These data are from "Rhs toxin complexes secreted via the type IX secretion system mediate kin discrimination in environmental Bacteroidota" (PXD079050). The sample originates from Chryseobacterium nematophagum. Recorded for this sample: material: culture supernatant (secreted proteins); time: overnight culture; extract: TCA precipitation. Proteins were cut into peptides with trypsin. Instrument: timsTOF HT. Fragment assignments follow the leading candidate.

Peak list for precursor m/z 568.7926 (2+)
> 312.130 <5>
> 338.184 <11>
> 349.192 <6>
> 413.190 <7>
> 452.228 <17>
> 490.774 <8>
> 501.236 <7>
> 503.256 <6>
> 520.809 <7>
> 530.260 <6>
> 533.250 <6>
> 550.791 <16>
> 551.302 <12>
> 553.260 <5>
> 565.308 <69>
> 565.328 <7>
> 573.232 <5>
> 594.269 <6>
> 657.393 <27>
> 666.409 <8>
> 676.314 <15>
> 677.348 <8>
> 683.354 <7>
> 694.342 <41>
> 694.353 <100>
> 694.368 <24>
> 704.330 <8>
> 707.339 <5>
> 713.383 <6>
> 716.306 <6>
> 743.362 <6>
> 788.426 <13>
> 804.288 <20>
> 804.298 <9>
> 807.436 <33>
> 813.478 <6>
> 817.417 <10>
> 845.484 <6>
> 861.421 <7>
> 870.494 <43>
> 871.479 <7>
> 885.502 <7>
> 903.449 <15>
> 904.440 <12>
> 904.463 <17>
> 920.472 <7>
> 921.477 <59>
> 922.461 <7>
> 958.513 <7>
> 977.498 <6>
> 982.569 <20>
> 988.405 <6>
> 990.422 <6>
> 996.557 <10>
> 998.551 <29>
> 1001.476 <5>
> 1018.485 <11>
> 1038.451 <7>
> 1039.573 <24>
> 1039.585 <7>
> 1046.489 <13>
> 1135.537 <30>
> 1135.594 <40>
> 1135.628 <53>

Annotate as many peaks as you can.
[(338.184, "y2+"), (452.228, "y3+"), (565.308, "y4+"), (694.353, "y5+"), (807.436, "y6+"), (921.477, "y7+"), (904.463, "y7-NH3+"), (1018.485, "y8-NH3+"), (312.130, "b3-H2O+")]

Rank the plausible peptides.
TNNLELNYR (99%)

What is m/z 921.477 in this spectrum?
The annotation at m/z 921.477 is y7+, which stands for the last 7 residues (NLELNYR), charge 1+.

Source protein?
Peptidase M28 (D1632_10205, A0A3M7LB14), residues 263 to 271.